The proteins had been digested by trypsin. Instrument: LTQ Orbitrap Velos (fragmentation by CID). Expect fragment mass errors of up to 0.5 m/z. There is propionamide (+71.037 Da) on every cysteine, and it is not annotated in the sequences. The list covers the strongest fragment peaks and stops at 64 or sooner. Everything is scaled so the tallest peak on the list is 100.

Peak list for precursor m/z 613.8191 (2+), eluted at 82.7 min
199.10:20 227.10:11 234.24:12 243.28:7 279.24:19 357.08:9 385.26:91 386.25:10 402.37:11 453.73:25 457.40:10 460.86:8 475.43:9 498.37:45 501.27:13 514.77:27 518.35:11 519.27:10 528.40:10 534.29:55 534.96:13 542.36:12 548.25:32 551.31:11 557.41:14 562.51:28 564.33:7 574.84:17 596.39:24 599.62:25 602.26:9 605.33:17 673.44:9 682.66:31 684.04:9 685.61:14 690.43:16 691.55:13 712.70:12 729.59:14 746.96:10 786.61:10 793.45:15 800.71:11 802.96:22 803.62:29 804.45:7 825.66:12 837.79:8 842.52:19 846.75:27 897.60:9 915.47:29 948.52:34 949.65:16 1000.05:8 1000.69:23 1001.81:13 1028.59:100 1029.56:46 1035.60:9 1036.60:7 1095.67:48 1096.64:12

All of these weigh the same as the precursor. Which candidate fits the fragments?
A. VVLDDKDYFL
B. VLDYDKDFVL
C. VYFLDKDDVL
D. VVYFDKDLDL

A, which is VVLDDKDYFL. Matched b and y ions: 13 for A, 4 for B, 5 for C and 7 for D.

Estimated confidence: 0.99
What each peak is:
b2: 199.10
y2: 279.24
y8++: 514.77
b5: 542.36
b9++: 548.25
y4: 557.41
y9++: 564.33
y7: 915.47
b8: 948.52
b8 isotope: 949.65
y8: 1028.59
y8 isotope: 1029.56
b9: 1095.67
b9 isotope: 1096.64